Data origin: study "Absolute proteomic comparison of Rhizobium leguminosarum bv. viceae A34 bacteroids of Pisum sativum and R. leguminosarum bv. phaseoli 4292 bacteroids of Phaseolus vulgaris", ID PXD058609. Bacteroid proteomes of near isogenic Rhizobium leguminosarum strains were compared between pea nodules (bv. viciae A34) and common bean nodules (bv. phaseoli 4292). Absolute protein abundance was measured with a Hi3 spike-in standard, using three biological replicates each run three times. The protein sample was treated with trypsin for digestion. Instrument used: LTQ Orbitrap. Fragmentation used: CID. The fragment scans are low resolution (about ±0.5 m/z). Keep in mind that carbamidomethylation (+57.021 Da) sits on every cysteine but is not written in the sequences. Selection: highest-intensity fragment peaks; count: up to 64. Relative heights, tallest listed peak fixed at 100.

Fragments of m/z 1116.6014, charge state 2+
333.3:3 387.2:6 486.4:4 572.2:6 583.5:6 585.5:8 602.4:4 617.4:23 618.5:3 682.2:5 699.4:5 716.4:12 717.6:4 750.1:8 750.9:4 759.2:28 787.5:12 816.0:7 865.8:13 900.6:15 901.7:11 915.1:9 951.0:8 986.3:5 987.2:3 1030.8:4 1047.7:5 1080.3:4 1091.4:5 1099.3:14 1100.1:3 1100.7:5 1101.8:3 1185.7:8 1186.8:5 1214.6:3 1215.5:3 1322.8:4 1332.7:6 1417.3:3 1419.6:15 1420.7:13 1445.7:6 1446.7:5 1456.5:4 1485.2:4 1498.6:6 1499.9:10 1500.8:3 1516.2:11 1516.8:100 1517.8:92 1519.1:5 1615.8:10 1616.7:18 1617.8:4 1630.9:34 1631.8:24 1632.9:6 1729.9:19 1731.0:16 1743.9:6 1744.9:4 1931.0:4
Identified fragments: 333.3 is b3; 387.2 is b4-17; 486.4 is b5-17; 585.5 is b6-17; 602.4 is b6; 617.4 is y6; 618.5 is y6 isotope; 716.4 is y7 or b7; 759.2 is y15^2 or b15^2; 787.5 is y8; 816.0 is y16^2; 865.8 is y17^2; 900.6 is y9; 901.7 is y9 isotope; 915.1 is y18^2; 951.0 is y19^2; 986.3 is y20^2; 1047.7 is b10; 1100.7 is b11-18; 1101.8 is b11-18 isotope; 1185.7 is y12; 1186.8 is y12 isotope; 1322.8 is y13; 1332.7 is b13; 1419.6 is y14; 1420.7 is y14 isotope; 1445.7 is b14; 1446.7 is b14 isotope; 1499.9 is b15-17 or y15-17; 1516.8 is y15; 1517.8 is y15 isotope; 1615.8 is b16; 1630.9 is y16; 1631.8 is y16 isotope; 1729.9 is y17; 1731.0 is y17 isotope; 1743.9 is b18; 1744.9 is b18 isotope
First choice: NFAAVVNPPHATILAVGAGEQR
Conf.: 99%
Not ruled out: -
Modifications: none | Share of listed intensity explained: 79% | Protein's organism: Rhizobium leguminosarum | Neutral mass: 2231.188 Da | Order not shown by the fragments: N1-F2, A11-I13, A15-V16, G17-A18, G19-R22